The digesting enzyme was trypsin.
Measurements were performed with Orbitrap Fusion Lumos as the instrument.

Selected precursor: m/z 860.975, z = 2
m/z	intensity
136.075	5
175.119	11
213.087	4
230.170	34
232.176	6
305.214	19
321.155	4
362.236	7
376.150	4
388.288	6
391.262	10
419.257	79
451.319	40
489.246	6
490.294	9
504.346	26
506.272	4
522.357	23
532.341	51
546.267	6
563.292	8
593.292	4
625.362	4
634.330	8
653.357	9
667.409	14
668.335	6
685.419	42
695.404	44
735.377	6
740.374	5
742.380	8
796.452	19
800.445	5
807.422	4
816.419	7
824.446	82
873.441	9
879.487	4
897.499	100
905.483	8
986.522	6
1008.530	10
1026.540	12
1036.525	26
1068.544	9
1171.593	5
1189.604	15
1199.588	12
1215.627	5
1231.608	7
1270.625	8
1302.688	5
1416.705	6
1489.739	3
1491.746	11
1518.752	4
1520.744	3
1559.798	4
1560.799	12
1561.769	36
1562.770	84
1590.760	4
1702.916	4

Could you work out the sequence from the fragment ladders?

Neutral mass 1719.935 Da (precursor m/z 860.975, 2+).

y ladder as read from the C-terminus, with water plus a proton (19.018) as the base:
y1 451.319: +432.301 = K(+304.21)
y2 522.357: +71.038 = A
y3 685.419: +163.062 = Y
y4 800.445: +115.026 = D
y5 897.499: +97.054 = P
y6 1026.540: +129.041 = E
y7 1189.604: +163.064 = Y
y8 1302.688: +113.084 = L/I
Remainder from the last y ion to MH+: 418.25 = N with the terminal +304.21

Reading from the N-terminal end, the b series starts at a proton (1.007):
b1 419.257: +418.250 = N with the terminal +304.21
b2 532.341: +113.084 = L/I
b3 695.404: +163.063 = Y
b4 824.446: +129.042 = E
b6 1036.525: +212.079 = possibly D + P (order not shown)
b7 1199.588: +163.063 = Y
b8 1270.625: +71.037 = A
Between the last b ion and the whole peptide (MH+ - H2O): 432.31 = K(+304.21)

Answer: the peptide is (tmtpro)-NIYEPDYAK(tmtpro), with calculated mass 1719.933 Da. The mass differences alone cannot distinguish L from I.

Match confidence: near certain
Peak identities: {"451.319": "y1+", "522.357": "y2+", "685.419": "y3+", "800.445": "y4+", "897.499": "y5+", "1026.540": "y6+", "1189.604": "y7+", "1302.688": "y8+", "419.257": "b1+", "532.341": "b2+", "695.404": "b3+", "824.446": "b4+", "1036.525": "b6+", "1199.588": "b7+", "1270.625": "b8+", "879.487": "y5-H2O+", "1008.530": "y6-H2O+", "1171.593": "y7-H2O+", "807.422": "b4-NH3+", "391.262": "a1+", "504.346": "a2+", "667.409": "a3+", "796.452": "a4+", "213.087": "PD internal", "376.150": "PDY internal", "136.075": "imm(Y)", "305.214": "whole tag"}